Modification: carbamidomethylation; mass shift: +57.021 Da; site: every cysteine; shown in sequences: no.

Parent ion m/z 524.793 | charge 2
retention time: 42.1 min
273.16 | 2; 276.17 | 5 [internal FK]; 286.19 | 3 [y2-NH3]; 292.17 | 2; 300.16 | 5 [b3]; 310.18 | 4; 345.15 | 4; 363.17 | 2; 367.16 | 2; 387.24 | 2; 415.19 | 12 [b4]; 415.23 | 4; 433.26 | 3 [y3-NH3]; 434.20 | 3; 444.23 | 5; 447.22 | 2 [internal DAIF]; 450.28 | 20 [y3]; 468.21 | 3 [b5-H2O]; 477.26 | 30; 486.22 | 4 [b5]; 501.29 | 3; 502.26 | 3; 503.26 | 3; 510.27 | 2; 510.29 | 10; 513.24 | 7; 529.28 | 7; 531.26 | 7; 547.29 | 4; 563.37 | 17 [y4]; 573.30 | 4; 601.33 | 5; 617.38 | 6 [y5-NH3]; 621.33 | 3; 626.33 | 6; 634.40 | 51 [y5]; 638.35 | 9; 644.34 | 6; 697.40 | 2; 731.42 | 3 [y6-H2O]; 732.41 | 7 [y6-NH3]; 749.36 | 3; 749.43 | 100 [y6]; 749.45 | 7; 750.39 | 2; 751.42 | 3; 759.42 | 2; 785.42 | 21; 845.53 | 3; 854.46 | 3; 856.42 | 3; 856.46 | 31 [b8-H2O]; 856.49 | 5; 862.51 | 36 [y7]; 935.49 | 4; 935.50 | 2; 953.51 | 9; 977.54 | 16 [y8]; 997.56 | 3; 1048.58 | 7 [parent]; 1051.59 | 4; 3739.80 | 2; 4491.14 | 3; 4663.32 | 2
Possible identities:
* ADIDAIFKR, near certain, 99%
Formula: C47H77N13O14; Monoisotopic mass: 1047.5713 Da; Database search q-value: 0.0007; Order taken from the database: F7-R9

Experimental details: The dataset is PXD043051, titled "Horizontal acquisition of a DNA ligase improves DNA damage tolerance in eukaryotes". This sample is of Adineta vaga origin. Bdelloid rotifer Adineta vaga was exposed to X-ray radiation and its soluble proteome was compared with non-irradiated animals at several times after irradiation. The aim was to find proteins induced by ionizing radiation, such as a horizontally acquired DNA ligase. Sample details: material: whole animal soluble protein extract. Proteins were proteolysed with trypsin. Instrument for these spectra: timsTOF Pro.